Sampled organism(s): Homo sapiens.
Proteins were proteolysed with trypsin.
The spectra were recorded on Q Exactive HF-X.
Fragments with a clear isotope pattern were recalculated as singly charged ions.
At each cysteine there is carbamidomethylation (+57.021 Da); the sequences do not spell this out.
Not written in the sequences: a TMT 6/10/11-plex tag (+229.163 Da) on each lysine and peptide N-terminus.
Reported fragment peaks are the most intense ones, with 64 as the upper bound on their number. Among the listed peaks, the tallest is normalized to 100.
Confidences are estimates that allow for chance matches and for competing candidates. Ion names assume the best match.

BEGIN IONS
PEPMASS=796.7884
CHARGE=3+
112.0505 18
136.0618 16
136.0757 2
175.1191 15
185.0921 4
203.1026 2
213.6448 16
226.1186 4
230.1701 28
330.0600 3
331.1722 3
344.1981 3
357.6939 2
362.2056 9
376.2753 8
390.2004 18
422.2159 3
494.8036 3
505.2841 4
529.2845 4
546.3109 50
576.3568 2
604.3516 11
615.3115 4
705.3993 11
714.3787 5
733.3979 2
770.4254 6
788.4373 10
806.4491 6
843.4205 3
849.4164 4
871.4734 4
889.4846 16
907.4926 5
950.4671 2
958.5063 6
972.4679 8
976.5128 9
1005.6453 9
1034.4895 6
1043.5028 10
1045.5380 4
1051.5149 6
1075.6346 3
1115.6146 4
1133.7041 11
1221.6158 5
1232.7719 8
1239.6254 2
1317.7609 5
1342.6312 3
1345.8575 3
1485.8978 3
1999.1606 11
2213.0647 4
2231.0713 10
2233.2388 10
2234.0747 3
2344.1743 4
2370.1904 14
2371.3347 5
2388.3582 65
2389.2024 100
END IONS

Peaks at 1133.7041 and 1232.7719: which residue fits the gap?
Spacing 99.0678 -> valine (V), residue mass 99.0684.

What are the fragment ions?
2388.3582: precursor
230.1701: intact tag
390.2004: b1
1133.7041: y6
1999.1606: y14
1043.5028: b7
362.2056: a1
1005.6453: y5
972.4679: b6
1232.7719: y7
376.2753: y1
714.3787: b4
615.3115: b3
843.4205: b5
1345.8575: y8

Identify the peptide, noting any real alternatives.
CPQVEEAIVQSGQKK [very strong, 99%]

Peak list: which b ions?
b1, b3, b4, b5, b6 and b7.

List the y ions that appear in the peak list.
y1, y5, y6, y7, y8 and y14.